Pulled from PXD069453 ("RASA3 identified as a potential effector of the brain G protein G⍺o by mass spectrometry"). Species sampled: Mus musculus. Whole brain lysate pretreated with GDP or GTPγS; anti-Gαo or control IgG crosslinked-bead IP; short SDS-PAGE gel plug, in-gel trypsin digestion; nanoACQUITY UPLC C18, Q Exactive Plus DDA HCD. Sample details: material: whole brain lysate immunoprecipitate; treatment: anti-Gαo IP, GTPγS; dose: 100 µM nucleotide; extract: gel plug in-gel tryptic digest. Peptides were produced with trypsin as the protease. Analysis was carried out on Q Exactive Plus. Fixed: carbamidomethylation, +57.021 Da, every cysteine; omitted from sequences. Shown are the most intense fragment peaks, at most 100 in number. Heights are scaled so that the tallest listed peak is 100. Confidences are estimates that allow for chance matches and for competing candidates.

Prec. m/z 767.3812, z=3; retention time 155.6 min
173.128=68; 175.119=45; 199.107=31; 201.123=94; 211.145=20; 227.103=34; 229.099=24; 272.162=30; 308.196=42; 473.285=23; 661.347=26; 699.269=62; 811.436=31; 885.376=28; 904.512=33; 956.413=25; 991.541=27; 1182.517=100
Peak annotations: 175.12 = y_1 +R, 699.27 = y_5, 885.38 = y_7 +SV, 956.41 = y_8 +A, 1182.52 = y_10 +PE, 201.12 = b_2 +SL, 272.16 = b_3 +A, 811.44 = b_8, 173.13 = a_2, 199.11 = int TP, 211.15 = int PL, 227.10 = int PE, 308.20 = int PPL
ID: SLAMTPPLPPLPEASVYDMDR 0.90
Formula: C102H162N24O32S2
Share of listed intensity explained: 82%
Cleavages seen: 8 of 20
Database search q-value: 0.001
From protein: Sorbin and SH3 domain containing 1 (Sorbs1, A0A5F8MPJ2)
Location: 904-924
Taxon: Mus musculus
Stretches of unproven order: S1-L2, M4-L8, P9-L11, P12-E13, S15-V16, Y17-D20